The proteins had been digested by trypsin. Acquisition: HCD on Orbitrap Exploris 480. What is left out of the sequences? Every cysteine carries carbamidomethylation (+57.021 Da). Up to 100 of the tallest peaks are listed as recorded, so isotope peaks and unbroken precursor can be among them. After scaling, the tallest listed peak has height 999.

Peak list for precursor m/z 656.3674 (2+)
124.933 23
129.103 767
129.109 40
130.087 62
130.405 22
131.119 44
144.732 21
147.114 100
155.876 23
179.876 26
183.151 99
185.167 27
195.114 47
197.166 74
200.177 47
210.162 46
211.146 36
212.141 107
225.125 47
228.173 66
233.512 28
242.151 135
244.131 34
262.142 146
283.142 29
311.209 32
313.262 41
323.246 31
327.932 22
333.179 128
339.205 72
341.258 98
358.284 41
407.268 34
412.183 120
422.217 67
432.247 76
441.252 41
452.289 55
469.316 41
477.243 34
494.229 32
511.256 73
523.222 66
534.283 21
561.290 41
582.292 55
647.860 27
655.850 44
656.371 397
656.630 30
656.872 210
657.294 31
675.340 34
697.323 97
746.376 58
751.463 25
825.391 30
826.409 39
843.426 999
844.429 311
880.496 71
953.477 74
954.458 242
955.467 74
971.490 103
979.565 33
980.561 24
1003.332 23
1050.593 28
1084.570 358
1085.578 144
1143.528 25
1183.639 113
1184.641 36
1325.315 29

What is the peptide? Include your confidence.
KVIQPANEVADK - 99%

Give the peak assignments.
147.114,y1
262.142,y2
333.179,y3
432.247,y4
561.290,y5
675.340,y6
746.376,y7
843.426,y8
422.217,y8²⁺
971.490,y9
1084.570,y10
1183.639,y11
228.173,b2
341.258,b3
469.316,b4
880.496,b8
979.565,b9
1050.593,b10
129.103,y1-H2O
130.087,y1-NH3
244.131,y2-H2O
953.477,y9-H2O
954.458,y9-NH3
477.243,y9-H2O²⁺
210.162,b2-H2O
211.146,b2-NH3
323.246,b3-H2O
452.289,b4-NH3
200.177,a2
313.262,a3
647.860,prec-NH3²⁺
656.371,prec²⁺
242.151,int. IQ
283.142,int. PAN
339.205,int. IQP
412.183,int. PANE
511.256,int. PANEV
582.292,int. PANEVA
656.872,prec²⁺ isotope
844.429,y8 isotope
955.467,y9-NH3 isotope
980.561,b9 isotope
1085.578,y10 isotope
1184.641,y11 isotope

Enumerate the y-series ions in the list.
y1, y2, y3, y4, y5, y6, y7, y8, y9, y10 and y11.

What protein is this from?
RE1-silencing transcription factor-like isoform X4 (LOC113493546, A0A7E5VGK3), residues 614 to 625.